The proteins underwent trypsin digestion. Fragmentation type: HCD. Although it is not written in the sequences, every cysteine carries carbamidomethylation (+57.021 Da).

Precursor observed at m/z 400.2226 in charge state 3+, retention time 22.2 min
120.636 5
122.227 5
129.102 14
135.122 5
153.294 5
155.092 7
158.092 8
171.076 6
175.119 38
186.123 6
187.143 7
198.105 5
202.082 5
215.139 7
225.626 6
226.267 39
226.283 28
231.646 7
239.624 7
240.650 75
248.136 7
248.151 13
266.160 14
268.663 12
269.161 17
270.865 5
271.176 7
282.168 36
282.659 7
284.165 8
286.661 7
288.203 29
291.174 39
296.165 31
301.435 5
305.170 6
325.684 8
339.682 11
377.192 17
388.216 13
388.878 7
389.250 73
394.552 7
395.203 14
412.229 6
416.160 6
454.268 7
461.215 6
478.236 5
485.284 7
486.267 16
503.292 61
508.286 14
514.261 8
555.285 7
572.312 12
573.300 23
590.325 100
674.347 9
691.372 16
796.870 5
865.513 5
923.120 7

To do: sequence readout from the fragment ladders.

The precursor is at m/z 400.2226, its charge is 3+, and its neutral mass is 1197.646 Da.

We read the y series from the C-terminus, starting from water plus a proton (19.018):
y1 175.119: +156.101 = R
y2 288.203: +113.084 = L/I
y3 389.250: +101.047 = T
y4 503.292: +114.042 = N
y5 590.325: +87.033 = S
y6 691.372: +101.047 = T
The whole peptide (MH+) lies 507.28 above the last y ion, matching a stretch of undetermined residues

The b-ion series, read from the N-terminus, with a start of 1.007 (one proton):
b2 266.160: +265.153 = a gap, perhaps H + K
b3 395.203: +129.043 = E
b4 508.286: +113.083 = L/I

So far the sequence reads (265.153 Da)ELTSNTLR, with masses in place of the unread parts. L stands for leucine or isoleucine, which have the same mass.

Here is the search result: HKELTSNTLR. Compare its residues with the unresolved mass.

265.153 = HK (calculated 265.154)
The peptide's calculated mass is 1197.647 Da.

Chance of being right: 99%
Annotated peaks: y1-NH3 = 158.092 | y1 = 175.119 | y3-H2O²⁺ = 186.123 | internal-LT-CO = 187.143 | b3²⁺ = 198.105 | internal-SN = 202.082 | internal-LT = 215.139 | b2-H2O = 248.151 | b2 = 266.160 | y2-NH3 = 271.176 | y5-H2O²⁺ = 286.661 | y2 = 288.203 | b5-H2O²⁺ = 296.165 | b5²⁺ = 305.170 | b6-H2O²⁺ = 339.682 | b3-H2O = 377.192 | y3 = 389.250 | b3 = 395.203 | y4-H2O = 485.284 | y4-NH3 = 486.267 | y4 = 503.292 | b4 = 508.286 | y5-H2O = 572.312 | y5-NH3 = 573.300 | y5 = 590.325 | y6-NH3 = 674.347 | y6 = 691.372